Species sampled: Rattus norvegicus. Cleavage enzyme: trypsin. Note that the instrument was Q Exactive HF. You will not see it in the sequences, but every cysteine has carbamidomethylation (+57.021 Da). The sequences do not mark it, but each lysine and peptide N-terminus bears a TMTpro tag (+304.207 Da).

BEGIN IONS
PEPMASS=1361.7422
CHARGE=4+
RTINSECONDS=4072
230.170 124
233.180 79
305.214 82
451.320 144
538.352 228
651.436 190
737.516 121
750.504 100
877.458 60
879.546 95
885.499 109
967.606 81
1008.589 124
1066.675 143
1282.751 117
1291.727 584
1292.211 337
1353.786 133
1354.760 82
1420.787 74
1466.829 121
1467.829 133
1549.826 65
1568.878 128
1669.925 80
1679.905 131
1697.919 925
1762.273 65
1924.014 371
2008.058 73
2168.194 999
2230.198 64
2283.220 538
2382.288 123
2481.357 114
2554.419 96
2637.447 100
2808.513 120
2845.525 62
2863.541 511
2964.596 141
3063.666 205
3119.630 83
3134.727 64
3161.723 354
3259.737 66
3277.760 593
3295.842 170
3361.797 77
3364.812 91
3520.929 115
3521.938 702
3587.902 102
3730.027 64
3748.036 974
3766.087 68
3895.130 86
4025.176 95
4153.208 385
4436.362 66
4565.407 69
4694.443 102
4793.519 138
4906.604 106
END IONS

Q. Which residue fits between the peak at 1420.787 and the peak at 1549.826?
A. The observed gap, 129.039, agrees with the residue mass of glutamate (E), 129.043.

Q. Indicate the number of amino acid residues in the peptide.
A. The peptide has 36 residues.

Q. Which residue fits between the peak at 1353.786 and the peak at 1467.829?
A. The residue matching the gap of 114.043 is asparagine (N), residue mass 114.043.

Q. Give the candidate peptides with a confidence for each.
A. KTEVSEANTEPEPEKPEGVVVNGKEEEPSVEEVLSK
Certainty: secure

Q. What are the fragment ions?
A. 451.320 is y1 | 538.352 is y2 | 651.436 is y3 | 750.504 is y4 | 879.546 is y5 | 1008.589 is y6 | 1420.787 is y10 | 1549.826 is y11 | 2168.194 is y14 | 3520.929 is y24 | 737.516 is b1 | 967.606 is b3 | 1066.675 is b4 | 1282.751 is b6 | 1353.786 is b7 | 1467.829 is b8 | 1568.878 is b9 | 1697.919 is b10 | 1924.014 is b12 | 2808.513 is b17 | 2964.596 is b19 | 3063.666 is b20 | 3766.087 is b24 | 3895.130 is b25 | 4153.208 is b27 | 4436.362 is b30 | 4565.407 is b31 | 2283.220 is b31++ | 4694.443 is b32 | 4793.519 is b33 | 4906.604 is b34 | 2845.525 is y21-NH3 | 3730.027 is y26-NH3 | 2230.198 is y33-H2O++ | 1679.905 is b10-H2O | 3259.737 is b22-NH3 | 1669.925 is a10 | 885.499 is int. PEPEK | 305.214 is intact tag

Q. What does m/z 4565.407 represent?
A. The signal at m/z 4565.407 corresponds to b31, namely the first 31 residues (KTEVSEANTEPEPEKPEGVVVNGKEEEPSVE), charge 1+.

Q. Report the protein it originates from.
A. Adducin 2 (Add2, F8WFS9), residues 628 to 663.